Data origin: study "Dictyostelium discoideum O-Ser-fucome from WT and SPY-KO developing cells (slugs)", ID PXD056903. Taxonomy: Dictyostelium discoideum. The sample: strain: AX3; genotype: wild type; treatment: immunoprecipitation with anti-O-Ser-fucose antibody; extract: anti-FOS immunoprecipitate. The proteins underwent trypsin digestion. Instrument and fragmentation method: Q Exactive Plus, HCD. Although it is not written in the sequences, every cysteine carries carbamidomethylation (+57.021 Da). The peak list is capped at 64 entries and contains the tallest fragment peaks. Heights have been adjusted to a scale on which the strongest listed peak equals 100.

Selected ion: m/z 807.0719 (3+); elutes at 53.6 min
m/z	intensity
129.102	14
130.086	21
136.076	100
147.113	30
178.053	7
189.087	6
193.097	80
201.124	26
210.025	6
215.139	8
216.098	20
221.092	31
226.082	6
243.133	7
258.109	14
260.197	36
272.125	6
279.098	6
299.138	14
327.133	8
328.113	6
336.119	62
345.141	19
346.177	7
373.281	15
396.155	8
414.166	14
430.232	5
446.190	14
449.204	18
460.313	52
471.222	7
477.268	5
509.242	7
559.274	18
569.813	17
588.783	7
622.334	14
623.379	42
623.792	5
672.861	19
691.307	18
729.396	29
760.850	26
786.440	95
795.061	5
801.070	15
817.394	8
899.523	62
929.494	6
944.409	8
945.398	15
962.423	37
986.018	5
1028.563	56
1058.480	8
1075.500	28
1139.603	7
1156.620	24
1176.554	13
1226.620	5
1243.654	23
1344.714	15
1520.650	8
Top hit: GYDLNQDGVLTSQEIYYSLLK
Confidence in the match: very high
Not ruled out: none
Mass error: -0.7 ppm
Measured neutral mass: 2418.194 Da
Peak labels: 129.10 (y1-H2O); 130.09 (y1-NH3); 136.08 (immonium Y); 147.11 (y1); 189.09 (TS internal); 193.10 (a2); 201.12 (SL internal); 215.14 (LT internal); 216.10 (SQ internal); 221.09 (b2); 243.13 (EI internal); 258.11 (QE internal); 260.20 (y2); 272.13 (DGV internal); 279.10 (YD internal); 299.14 (YY-CO internal); 327.13 (YY internal); 336.12 (b3); 345.14 (SQE internal); 373.28 (y3); 396.16 (YYS-H2O internal); 414.17 (YYS internal); 430.23 (LTSQ internal); 446.19 (TSQE internal); 449.20 (b4); 460.31 (y4); 471.22 (DLNQ internal); 477.27 (YSLL internal); 569.81 (y9-H2O++); 622.33 (y10++); 623.38 (y5); 672.86 (y11++); 691.31 (b6); 729.40 (y12++); 786.44 (y6); 801.07 (prec-H2O+++); 899.52 (y7); 944.41 (b9-H2O); 945.40 (b9-NH3); 962.42 (b9); 986.02 (y17++); 1028.56 (y8); 1058.48 (b10-NH3); 1075.50 (b10); 1139.60 (y9-NH3); 1156.62 (y9); 1176.55 (b11); 1226.62 (y10-NH3); 1243.65 (y10); 1344.71 (y11)